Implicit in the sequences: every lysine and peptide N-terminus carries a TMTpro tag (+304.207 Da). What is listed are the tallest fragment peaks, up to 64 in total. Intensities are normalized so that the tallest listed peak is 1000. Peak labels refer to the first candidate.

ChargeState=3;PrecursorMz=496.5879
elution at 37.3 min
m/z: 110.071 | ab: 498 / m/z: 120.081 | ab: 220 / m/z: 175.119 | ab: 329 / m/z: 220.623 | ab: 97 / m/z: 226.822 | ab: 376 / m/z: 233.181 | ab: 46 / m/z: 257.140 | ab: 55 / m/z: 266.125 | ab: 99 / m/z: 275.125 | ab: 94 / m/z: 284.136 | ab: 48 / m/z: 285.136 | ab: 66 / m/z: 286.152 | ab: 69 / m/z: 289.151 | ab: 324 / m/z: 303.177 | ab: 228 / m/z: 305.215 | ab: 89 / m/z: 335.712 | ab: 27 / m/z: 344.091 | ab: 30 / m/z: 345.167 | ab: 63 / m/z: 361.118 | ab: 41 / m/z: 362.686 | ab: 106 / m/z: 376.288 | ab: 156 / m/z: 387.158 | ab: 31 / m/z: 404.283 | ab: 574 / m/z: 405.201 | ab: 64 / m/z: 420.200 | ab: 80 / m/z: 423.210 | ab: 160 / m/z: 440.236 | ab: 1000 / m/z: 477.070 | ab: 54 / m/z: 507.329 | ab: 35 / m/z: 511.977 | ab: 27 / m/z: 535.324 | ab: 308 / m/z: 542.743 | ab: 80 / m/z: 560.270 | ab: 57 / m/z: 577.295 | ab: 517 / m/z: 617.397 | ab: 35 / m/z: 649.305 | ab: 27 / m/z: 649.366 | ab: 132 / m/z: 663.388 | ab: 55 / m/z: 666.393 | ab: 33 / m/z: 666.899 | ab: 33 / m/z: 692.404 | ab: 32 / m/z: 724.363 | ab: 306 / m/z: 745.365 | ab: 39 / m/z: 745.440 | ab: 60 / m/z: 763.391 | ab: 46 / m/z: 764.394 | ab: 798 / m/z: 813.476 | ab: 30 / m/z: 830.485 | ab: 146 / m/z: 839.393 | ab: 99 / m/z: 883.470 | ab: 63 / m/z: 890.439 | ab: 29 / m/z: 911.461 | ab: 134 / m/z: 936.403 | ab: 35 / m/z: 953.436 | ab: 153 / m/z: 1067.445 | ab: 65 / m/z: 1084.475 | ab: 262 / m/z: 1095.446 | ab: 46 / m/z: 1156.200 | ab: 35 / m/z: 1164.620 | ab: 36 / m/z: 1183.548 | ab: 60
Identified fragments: y1 (175.119), y2 (303.177), y3 (440.236), y3²⁺ (220.623), y4 (577.295), y4²⁺ (289.151), y5 (724.363), y5²⁺ (362.686), y6 (839.393), y6²⁺ (420.200), y7 (953.436), y8 (1084.475), y8²⁺ (542.743), b1 (404.283), b2 (535.324), b3 (649.366), b4 (764.394), b5 (911.461), y2-NH3 (286.152), y3-NH3 (423.210), y4-NH3 (560.270), y7-NH3 (936.403), y8-NH3 (1067.445), a1 (376.288), a2 (507.329), a5 (883.470), internal-FH-CO (257.140), internal-HQ (266.125), internal-HH (275.125), internal-FH (285.136), internal-MND (361.118), Imm-H (110.071), Imm-F (120.081), intact tag (305.215)
Possible sequences:
#1 VMNDFHHQR: secure, 99%
Molecular formula: C58[13C]7H99N19[15N]2O17S | Theoretical neutral mass: 1486.7424 Da | Backbone bonds with an ion: 8 of 8 | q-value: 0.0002 | Residues whose order the peaks leave open: none

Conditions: Digestion of the proteins employed trypsin. Tandem mass spectra were obtained on Orbitrap Fusion Lumos.